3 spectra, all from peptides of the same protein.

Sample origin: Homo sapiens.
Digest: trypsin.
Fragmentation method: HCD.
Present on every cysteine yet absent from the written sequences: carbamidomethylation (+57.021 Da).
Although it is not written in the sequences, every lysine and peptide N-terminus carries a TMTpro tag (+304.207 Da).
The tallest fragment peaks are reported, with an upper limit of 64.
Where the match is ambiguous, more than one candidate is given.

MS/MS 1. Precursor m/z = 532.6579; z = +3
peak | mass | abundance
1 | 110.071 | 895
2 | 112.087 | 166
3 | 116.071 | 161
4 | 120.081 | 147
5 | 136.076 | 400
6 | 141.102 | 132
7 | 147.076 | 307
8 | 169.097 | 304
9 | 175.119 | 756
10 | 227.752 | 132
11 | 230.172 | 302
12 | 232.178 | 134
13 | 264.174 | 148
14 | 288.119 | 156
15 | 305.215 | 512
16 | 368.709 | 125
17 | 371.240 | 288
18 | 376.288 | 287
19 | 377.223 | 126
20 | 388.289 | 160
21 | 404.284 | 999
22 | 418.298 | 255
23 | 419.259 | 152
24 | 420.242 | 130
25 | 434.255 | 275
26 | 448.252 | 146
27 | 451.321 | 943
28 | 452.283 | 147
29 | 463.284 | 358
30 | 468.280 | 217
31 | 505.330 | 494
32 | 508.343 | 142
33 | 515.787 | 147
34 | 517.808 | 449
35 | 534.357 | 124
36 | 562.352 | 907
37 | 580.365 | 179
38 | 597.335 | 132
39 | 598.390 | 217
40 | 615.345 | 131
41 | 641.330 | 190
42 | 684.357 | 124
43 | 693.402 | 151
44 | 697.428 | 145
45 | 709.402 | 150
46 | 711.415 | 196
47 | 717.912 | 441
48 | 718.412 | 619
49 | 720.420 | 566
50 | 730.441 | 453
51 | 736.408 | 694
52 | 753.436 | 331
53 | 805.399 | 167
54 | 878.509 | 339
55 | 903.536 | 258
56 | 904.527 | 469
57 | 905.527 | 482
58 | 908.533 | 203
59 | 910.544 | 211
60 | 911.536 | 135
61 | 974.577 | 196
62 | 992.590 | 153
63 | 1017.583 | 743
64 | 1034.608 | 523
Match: GTVPALPERPVR
Est. probability: 99%
Interpreted peaks: 112.087 -> imm R-NH3, 175.119 -> y1, 264.174 -> y4++, 305.215 -> whole tag, 368.709 -> y6-NH3++, 371.240 -> y3, 377.223 -> y6++, 463.284 -> b2, 517.808 -> y9++, 534.357 -> a3, 562.352 -> b3, 730.441 -> b5, 736.408 -> y6-NH3, 753.436 -> y6, 1017.583 -> y9-NH3, 1034.608 -> y9

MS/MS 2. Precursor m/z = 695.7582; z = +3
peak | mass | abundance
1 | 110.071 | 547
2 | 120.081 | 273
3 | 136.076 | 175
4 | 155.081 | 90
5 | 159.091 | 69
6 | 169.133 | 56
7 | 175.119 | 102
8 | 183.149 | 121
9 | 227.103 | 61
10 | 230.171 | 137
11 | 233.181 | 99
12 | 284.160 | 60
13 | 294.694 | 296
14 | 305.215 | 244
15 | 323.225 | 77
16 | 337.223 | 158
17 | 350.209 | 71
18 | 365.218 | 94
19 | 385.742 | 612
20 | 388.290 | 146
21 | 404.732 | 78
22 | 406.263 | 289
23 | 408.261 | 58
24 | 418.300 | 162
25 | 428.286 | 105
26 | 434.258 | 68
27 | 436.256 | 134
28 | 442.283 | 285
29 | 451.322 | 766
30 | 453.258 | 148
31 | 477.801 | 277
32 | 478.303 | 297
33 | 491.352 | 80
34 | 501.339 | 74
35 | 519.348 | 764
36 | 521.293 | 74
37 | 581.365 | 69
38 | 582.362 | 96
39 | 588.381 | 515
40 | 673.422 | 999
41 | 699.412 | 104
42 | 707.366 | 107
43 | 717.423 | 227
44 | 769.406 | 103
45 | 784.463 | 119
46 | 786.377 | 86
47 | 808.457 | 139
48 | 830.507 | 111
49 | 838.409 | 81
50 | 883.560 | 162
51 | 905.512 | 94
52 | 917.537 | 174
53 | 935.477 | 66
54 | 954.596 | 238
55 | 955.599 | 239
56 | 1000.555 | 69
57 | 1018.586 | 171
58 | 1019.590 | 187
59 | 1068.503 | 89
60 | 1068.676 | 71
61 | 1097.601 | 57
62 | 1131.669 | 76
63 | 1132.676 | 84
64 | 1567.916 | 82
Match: TLPGPLALTSLEHK
Est. probability: 99%
Interpreted peaks: 110.071 -> imm H, 155.081 -> int PG, 294.694 -> y2++, 305.215 -> whole tag, 350.209 -> y3-H2O++, 365.218 -> int LPGP, 406.263 -> b1, 436.256 -> int PGPLA, 451.322 -> y1, 491.352 -> a2, 501.339 -> b2-H2O, 519.348 -> b2, 588.381 -> y2, 673.422 -> b4, 699.412 -> y3-H2O, 717.423 -> y3, 830.507 -> y4, 883.560 -> b6, 917.537 -> y5, 954.596 -> b7, 955.599 -> b7 isotope, 1018.586 -> y6, 1019.590 -> y6 isotope, 1131.669 -> y7, 1132.676 -> y7 isotope

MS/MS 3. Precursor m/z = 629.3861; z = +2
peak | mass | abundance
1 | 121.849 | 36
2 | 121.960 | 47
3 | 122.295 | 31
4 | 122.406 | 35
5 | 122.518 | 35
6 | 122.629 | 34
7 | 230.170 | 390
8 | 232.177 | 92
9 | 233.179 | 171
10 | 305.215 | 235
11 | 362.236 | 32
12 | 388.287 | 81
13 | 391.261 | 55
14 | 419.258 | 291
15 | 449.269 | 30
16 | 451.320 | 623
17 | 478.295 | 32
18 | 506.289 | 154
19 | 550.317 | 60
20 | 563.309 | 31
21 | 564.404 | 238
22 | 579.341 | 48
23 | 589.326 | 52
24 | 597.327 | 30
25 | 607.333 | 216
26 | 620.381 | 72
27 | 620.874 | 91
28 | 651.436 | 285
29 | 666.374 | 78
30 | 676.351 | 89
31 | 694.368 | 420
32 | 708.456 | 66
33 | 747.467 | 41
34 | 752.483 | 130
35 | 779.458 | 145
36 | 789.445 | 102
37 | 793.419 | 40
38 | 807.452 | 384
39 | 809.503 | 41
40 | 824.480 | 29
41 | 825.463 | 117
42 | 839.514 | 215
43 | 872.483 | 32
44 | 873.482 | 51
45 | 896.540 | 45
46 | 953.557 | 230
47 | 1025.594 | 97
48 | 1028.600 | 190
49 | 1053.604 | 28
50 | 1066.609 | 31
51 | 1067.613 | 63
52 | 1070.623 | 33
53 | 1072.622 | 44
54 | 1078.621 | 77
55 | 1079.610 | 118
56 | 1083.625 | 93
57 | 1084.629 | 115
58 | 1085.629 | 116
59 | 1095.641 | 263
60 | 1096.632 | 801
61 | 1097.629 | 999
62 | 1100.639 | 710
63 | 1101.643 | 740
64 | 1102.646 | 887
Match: GSTGSLK
Est. probability: 99%
Interpreted peaks: 305.215 -> whole tag, 362.236 -> b1, 449.269 -> b2, 451.320 -> y1, 550.317 -> b3, 564.404 -> y2, 579.341 -> a4, 589.326 -> b4-H2O, 607.333 -> b4, 620.381 -> precursor-H2O++, 620.874 -> precursor-NH3++, 651.436 -> y3, 666.374 -> a5, 676.351 -> b5-H2O, 694.368 -> b5, 708.456 -> y4, 779.458 -> a6, 789.445 -> b6-H2O, 807.452 -> b6, 809.503 -> y5, 896.540 -> y6

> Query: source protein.
Calmodulin-regulated spectrin-associated protein 3 (CAMSAP3, Q9P1Y5).

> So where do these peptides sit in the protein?
GTVPALPERPVR (112-123), TLPGPLALTSLEHK (155-168), GSTGSLK (372-378).

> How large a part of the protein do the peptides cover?
The peptides cover 33 of the 1249 residues, i.e. 3%.